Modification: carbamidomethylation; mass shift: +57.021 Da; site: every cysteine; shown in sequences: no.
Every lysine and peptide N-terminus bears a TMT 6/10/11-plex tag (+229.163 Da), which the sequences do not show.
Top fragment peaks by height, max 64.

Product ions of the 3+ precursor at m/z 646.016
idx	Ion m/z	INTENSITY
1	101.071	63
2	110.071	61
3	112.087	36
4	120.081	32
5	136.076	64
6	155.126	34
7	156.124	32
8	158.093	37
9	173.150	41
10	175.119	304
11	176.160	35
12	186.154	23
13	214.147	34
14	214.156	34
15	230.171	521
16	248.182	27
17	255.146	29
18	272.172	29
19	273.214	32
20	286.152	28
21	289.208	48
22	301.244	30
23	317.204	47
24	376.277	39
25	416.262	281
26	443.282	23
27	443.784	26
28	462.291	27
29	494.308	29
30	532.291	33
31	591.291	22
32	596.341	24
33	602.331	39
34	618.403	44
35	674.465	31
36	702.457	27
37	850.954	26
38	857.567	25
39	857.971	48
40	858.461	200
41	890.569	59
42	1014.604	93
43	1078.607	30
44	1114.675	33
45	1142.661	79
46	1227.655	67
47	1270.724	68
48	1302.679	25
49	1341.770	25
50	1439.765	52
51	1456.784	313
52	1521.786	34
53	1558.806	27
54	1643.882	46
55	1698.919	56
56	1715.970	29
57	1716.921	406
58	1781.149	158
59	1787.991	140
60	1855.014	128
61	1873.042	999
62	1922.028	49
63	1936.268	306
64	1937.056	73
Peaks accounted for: 175.119 -> y(1); 416.262 -> y(3); 602.331 -> y(5); 858.461 -> y(7); 317.204 -> b(1); 674.465 -> b(2); 1078.607 -> b(5); 158.093 -> y(1)-NH3; 286.152 -> y(2)-NH3; 1014.604 -> b(5)-CH4SO; 1142.661 -> b(6)-CH4SO; 1270.724 -> b(7)-CH4SO; 1456.784 -> b(9)-CH4SO; 289.208 -> a(1); 101.071 -> Q immonium; 112.087 -> R-NH3 immonium; 230.171 -> intact tag
Shortlist:
#1 SKM[Oxidation]QEQQADLQR | 0.90
PTMs: oxidation on M3
Elemental formula: C74[13C]8H140N22[15N]2O27S
Theoretical neutral mass: 1935.0250 Da
Matched intensity: 38%
Backbone bonds with an ion: 6 of 11
Measured neutral mass: 1935.026 Da

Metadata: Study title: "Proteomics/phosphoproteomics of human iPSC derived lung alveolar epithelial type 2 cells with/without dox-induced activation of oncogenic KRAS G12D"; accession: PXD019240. Sample organism: Homo sapiens. Proteins were subjected to digestion with trypsin. Source instrument: Q Exactive HF-X. Fragments with a clear isotope pattern were recalculated as singly charged ions.